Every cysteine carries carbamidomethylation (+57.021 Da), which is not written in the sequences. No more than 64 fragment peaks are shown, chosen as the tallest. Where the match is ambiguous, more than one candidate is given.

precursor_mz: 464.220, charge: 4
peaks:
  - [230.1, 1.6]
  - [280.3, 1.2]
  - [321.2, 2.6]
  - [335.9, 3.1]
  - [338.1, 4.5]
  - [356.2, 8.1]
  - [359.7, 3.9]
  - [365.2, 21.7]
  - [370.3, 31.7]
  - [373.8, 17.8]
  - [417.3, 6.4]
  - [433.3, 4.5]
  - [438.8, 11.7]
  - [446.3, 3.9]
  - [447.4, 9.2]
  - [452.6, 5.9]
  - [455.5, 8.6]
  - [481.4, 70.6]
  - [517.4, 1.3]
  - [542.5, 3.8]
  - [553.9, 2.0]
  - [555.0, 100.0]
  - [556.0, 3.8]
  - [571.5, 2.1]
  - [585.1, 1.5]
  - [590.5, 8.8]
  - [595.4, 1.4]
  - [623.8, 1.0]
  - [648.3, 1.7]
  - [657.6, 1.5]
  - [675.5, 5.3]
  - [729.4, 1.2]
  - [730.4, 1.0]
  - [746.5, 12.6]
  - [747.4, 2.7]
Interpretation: TKTDNDAFGAYLHMGGR
Assignment confidence: 99%
Modifications: none; Intensity explained: 74%; From protein: Elongation factor Ts (tsf, A6QGF7); Protein's organism: Staphylococcus aureus; Order not shown by the fragments: T1-D4, N5-D6, G9-A10, L12-R17
What each peak is: 555.0 [y10(2+)], 481.4 [y9(2+)], 370.3 [y10(3+)], 373.8 [b7(2+)], 746.5 [b7], 447.4 [b8(2+)], 590.5 [y11(2+)], 417.3 [y7(2+)], 675.5 [b6], 446.3 [b4], 335.9 [y6(2+)], 747.4 [b7 M+1]

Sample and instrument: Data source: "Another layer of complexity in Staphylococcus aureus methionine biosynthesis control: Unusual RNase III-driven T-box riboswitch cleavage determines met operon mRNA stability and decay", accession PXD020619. The material is from Staphylococcus aureus subsp. aureus str. Newman. Protease used: trypsin. Low-resolution MS/MS; allow 0.5 m/z on fragment masses.